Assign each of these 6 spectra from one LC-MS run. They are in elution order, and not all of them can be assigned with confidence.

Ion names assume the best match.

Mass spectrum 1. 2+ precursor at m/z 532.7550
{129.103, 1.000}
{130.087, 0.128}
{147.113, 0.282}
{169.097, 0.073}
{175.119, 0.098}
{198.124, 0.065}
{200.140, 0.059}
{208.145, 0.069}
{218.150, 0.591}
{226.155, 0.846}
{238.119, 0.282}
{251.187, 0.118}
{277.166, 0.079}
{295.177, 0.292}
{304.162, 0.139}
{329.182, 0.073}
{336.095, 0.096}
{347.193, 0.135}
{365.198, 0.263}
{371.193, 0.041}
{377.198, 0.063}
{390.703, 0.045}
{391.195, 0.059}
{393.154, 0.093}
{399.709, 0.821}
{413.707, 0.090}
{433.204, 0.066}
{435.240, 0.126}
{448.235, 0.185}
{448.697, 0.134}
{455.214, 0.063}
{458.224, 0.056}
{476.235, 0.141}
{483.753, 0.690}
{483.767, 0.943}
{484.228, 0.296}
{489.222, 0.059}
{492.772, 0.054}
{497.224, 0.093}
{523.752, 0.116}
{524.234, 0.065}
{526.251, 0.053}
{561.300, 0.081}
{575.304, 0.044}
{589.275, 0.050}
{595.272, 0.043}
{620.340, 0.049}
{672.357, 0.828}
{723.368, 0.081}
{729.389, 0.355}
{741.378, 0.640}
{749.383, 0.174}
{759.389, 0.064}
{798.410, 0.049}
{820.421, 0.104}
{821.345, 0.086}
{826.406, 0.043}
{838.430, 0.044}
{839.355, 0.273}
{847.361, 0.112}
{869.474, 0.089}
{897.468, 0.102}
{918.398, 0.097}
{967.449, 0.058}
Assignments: y1-H2O 129.103, y1-NH3 130.087, y1 147.113, y2-H2O 200.140, b2-H2O 208.145, y2 218.150, b2 226.155, b3-H3PO4 295.177, y3-H2O 329.182, y3 347.193, y7-H3PO4^2+ 371.193, b3 393.154, y8-H3PO4^2+ 435.240, internal PVEE 455.214, y4-H2O 458.224, y4 476.235, precursor-H3PO4^2+ 483.767, y8^2+ 484.228, precursor-H2O^2+ 523.752, internal PVEEA 526.251, y5 575.304, b5 589.275, b6-H3PO4 620.340, y6 672.357, y7-H3PO4 741.378, b7-H3PO4 749.383, b8-H3PO4 820.421, y7-H2O 821.345, y7 839.355, b7 847.361, y8-H3PO4 869.474, b8 918.398, y8 967.449
Rank 1: PKS[Phospho]PVEEAK 0.99
Monoisotopic mass: 1063.4951 Da
Precursor error: +0.3 ppm
Share of listed intensity explained: 64%
Cleavages seen: 8 of 8
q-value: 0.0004
Residues the ladder does not order: none

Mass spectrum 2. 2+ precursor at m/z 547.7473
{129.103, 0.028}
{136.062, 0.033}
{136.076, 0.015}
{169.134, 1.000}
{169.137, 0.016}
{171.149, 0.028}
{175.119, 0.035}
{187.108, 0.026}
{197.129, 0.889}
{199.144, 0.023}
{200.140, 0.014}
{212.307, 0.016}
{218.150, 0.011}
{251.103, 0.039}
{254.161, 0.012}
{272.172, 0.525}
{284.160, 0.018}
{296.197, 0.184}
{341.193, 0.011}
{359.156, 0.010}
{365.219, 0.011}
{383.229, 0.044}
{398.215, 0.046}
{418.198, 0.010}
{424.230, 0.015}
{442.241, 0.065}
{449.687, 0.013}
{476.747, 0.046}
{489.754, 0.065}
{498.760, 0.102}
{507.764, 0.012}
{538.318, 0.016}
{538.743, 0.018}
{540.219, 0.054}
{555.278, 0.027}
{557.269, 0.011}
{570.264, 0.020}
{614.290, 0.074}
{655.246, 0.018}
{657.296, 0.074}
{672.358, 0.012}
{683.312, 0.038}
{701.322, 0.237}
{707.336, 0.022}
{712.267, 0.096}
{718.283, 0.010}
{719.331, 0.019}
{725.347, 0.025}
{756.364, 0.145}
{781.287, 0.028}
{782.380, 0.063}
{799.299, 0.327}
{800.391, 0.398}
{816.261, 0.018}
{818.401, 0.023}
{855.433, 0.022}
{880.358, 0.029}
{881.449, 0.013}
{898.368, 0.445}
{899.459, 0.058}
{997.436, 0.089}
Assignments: a2 169.134, internal VV-CO 171.149, y1 175.119, internal VS 187.108, b2 197.129, internal VV 199.144, y2-H2O 254.161, y2 272.172, b3 296.197, y3-H3PO4 341.193, internal VSGD 359.156, b4-H2O 365.219, b4 383.229, y4-H3PO4 442.241, y8^2+ 449.687, precursor-H3PO4^2+ 498.760, precursor-H2O^2+ 538.743, y4 540.219, b6 555.278, y5-H3PO4 557.269, y6-H3PO4 614.290, y5 655.246, y7-H3PO4 701.322, y6 712.267, b8-H3PO4 725.347, y7-H2O 781.287, y7 799.299, y8-H3PO4 800.391, y8-H2O 880.358, y8 898.368, y9-H3PO4 899.459, y9 997.436
Rank 1: PVVSGDTS[Phospho]PR 0.98
Monoisotopic mass: 1093.4805 Da
Precursor error: -0.4 ppm
Share of listed intensity explained: 85%
Cleavages seen: 8 of 9
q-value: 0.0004
Residues the ladder does not order: T7-S8

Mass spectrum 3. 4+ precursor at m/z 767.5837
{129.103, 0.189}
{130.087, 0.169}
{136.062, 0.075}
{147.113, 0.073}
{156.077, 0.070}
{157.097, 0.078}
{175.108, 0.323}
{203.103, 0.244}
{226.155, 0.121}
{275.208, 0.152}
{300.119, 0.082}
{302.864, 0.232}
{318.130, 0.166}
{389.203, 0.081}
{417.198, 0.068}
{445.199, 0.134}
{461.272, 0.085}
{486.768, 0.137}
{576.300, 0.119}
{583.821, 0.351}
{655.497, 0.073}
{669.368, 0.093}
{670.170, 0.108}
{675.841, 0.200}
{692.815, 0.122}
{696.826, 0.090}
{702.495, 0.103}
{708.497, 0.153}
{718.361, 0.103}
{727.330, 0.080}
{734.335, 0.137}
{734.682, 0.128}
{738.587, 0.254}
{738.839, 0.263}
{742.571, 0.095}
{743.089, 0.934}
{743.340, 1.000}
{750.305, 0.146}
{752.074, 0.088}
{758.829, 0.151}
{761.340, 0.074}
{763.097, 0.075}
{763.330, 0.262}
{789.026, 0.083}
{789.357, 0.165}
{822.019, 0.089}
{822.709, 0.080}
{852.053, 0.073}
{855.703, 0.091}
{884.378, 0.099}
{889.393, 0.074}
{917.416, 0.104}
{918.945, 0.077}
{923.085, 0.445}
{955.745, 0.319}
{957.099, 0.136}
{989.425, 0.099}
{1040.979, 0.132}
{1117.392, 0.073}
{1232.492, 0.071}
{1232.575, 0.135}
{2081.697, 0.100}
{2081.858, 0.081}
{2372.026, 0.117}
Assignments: y1-H2O 129.103, y1-NH3 130.087, y1 147.113, a2 175.108, b2 203.103, y2 275.208, b3-H2O 300.119, b3 318.130, a4 389.203, b4 417.198, y8-H3PO4^2+ 445.199, y4 461.272, y5 576.300, precursor-H3PO4^4+ 743.089, precursor-H3PO4^4+ 13C 743.340, precursor-NH3^4+ 763.330, y23^3+ 884.378, y8-H3PO4 889.393, b17^2+ 918.945, y25^3+ 955.745, y26^3+ 989.425, b19^2+ 1040.979
Rank 1: TTDVSTPKPAVIHEC[Carbamidomethyl]AEEDDS[Phospho]EN[Deamidated]GEKK 0.90
Monoisotopic mass: 3066.3013 Da
Precursor error: +1.4 ppm
Share of listed intensity explained: 47%
Cleavages seen: 10 of 26
Residues the ladder does not order: S5-E17, E18-D19, D20-E22, G24-E25

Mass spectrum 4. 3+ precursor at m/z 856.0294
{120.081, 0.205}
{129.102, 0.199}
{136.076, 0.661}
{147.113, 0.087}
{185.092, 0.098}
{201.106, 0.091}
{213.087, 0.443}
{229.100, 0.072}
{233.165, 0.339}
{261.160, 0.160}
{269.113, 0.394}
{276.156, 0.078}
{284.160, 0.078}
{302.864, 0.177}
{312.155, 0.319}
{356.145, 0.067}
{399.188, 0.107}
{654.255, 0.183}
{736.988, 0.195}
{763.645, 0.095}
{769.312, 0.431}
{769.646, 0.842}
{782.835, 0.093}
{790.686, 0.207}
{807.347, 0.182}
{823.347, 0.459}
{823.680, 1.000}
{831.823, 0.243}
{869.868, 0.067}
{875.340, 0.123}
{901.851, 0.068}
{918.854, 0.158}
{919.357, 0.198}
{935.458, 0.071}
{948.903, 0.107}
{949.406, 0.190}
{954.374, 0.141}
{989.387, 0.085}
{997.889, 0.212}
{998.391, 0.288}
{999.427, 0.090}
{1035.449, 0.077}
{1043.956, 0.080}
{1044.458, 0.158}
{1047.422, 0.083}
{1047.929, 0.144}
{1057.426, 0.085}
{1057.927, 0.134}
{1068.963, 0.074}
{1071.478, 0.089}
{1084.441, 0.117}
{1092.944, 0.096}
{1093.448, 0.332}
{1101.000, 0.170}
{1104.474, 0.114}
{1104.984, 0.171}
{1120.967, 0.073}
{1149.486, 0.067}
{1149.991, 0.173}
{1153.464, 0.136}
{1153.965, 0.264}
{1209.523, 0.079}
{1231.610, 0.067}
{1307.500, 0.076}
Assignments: imm(F) 120.081, a2 233.165, b2 261.160, internal PDV 312.155, internal PEE 356.145, internal PDVS 399.188, y13^2+ 654.255, y23^3+ 769.312, y23^3+ 13C 769.646, y16-H3PO4^2+ 782.835, y16^2+ 831.823, y18-H3PO4^2+ 869.868, y17^2+ 875.340, y18^2+ 918.854, y18^2+ 13C 919.357, y20-H3PO4^2+ 948.903, y20-H3PO4^2+ 13C 949.406, y19^2+ 954.374, y20^2+ 997.889, y20^2+ 13C 998.391, y21^2+ 1047.422, y21^2+ 13C 1047.929, y23-H3PO4^2+ 1104.474, y23-H3PO4^2+ 13C 1104.984, y23^2+ 1153.464, y23^2+ 13C 1153.965, y13-H3PO4 1209.523, y13 1307.500
Rank 1: FLPDVSASSPEEPHSDS[Phospho]EGAGSGAR 0.45 or FLPDVSASSPEEPHS[Phospho]DSEGAGSGAR 0.35 or FLPDVSASSPEEPHSDSEGAGS[Phospho]GAR 0.10
The fragments leave the site open.

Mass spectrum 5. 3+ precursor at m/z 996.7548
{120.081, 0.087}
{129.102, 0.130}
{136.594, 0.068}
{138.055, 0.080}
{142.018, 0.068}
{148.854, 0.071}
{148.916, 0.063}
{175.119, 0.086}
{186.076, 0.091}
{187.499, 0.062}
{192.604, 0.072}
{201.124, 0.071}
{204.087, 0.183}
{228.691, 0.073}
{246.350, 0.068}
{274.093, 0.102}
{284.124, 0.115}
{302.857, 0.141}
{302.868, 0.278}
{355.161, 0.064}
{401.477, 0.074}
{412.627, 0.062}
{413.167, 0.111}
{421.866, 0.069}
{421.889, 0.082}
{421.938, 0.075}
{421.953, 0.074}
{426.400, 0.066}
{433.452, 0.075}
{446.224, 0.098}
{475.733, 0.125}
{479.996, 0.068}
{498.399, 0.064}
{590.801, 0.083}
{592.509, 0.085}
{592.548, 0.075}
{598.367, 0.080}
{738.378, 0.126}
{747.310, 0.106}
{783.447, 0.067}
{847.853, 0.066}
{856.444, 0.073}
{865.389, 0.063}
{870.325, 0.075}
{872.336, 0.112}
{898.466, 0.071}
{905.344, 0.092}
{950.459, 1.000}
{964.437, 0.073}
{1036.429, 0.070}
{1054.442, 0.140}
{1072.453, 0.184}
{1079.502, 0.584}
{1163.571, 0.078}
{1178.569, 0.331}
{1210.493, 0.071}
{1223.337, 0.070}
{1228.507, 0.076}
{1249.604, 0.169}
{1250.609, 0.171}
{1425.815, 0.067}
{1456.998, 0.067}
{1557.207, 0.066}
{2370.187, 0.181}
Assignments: imm(F) 120.081, y1 175.119, internal SL 201.124, internal PDA 284.124, internal PDAE 413.167, y8^2+ 475.733, y6 738.378, b7 872.336, b16^2+ 905.344, y8 950.459, b9-H2O 1054.442, b9 1072.453, y9 1079.502, y10 1178.569, b11-H3PO4 1228.507, y11 1249.604, y11 13C 1250.609
Rank 1: EHNSM[Oxidation]WASLSS[Phospho]PDAEAVEPDFSSIER as its M+1 isotope 0.65 or EHNSM[Oxidation]WASLS[Phospho]SPDAEAVEPDFSSIER as its M+1 isotope 0.20
The fragments leave the site open.

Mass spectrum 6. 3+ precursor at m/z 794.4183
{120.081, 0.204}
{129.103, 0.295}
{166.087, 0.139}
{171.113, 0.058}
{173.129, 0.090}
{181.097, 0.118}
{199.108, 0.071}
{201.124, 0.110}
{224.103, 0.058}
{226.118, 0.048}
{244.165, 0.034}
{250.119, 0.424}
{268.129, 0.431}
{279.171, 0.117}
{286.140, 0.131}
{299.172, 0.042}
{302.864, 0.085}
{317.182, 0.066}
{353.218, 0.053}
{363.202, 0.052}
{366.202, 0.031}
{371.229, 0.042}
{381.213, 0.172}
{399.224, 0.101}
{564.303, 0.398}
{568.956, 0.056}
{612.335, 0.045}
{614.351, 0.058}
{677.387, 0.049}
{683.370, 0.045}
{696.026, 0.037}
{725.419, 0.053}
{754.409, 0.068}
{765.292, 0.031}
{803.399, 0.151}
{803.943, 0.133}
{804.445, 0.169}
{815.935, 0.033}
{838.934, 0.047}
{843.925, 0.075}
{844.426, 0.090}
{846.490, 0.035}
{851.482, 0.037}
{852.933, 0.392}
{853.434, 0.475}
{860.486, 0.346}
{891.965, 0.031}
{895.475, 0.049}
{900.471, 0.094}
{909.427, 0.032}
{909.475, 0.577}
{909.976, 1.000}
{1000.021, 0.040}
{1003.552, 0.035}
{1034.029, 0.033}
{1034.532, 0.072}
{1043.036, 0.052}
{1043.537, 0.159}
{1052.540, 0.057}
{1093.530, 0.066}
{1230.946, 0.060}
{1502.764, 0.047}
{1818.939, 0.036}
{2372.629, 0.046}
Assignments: imm(F) 120.081, y1 166.087, internal SL-CO 173.129, b4-NH3^2+ 199.108, internal SL 201.124, internal PQ 226.118, internal PTS-H2O 268.129, y2 279.171, internal PTS 286.140, b3-H2O 299.172, b3 317.182, y3 366.202, internal IPTS 399.224, y5 564.303, internal PQSSLV 612.335, b6 614.351, y6 677.387, b7-H3PO4 683.370, b15-H3PO4^2+ 754.409, b15^2+ 803.399, b16-H3PO4^2+ 803.943, b16-H3PO4^2+ 13C 804.445, b16-H2O^2+ 843.925, b16-NH3^2+ 844.426, b16^2+ 852.933, b16^2+ 13C 853.434, b17-H3PO4^2+ 860.486, b17-H2O^2+ 900.471, b17^2+ 909.475, b17^2+ 13C 909.976, b19-NH3^2+ 1000.021, b20-H2O^2+ 1043.036, b20-NH3^2+ 1043.537, b10 1093.530
Rank 1: STKPSLS[Phospho]PSKPQSSLVIPTSLF 0.80 or STKPSLSPS[Phospho]KPQSSLVIPTSLF 0.05 or other 0.15
The fragments leave the site open.

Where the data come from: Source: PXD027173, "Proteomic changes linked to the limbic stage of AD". The sample was taken from Homo sapiens. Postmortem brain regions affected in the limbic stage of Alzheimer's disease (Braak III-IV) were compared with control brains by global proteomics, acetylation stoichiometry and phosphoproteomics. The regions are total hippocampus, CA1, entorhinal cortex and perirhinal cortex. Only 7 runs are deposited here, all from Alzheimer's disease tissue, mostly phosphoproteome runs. The sample: material: brain tissue, entorhinal cortex; clinical group: Alzheimer's disease (Braak stage III-IV); extract: Fe(III)-IMAC phosphopeptide enrichment. enzyme=trypsin. Spectra were acquired by HCD fragmentation; the instrument was Q Exactive HF.